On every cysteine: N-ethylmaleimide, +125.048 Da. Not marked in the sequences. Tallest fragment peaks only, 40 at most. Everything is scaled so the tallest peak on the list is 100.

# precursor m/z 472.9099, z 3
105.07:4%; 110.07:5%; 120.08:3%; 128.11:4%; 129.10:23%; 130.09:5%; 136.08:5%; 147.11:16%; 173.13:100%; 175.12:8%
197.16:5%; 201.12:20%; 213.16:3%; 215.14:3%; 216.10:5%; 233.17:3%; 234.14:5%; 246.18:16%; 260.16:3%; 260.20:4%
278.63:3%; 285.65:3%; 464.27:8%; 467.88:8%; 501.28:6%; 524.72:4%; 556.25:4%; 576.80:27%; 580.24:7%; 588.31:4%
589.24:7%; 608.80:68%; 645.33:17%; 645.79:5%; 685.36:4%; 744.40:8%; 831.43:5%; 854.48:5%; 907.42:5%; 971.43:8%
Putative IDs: {"SISQM(ox)PREPEVK": "90%"}
Modifications: oxidation on M5 | Formula: C59H101N17O21S | Monoisotopic mass: 1415.7079 Da | Mass error: +0.0 ppm | Protein match: FACT complex subunit spt16 (dre4, Q8IRG6) | Precursor neutral mass: 1415.708 Da | Order not shown by the fragments: S1-I2, S3-M5, P6-E10
Peaks accounted for:
- y1, 147.11
- y2, 246.18
- y7, 854.48
- y10^2, 608.80
- b2, 201.12
- y1-H2O, 129.10
- y1-NH3, 130.09
- y10-CH4SO^2, 576.80
- a2, 173.13
- a3, 260.16
- int. SQ, 216.10

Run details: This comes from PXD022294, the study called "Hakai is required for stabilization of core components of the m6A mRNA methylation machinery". The sample was sourced from Drosophila melanogaster. Protease for the digest: trypsin. These are HCD spectra acquired on Q Exactive Plus.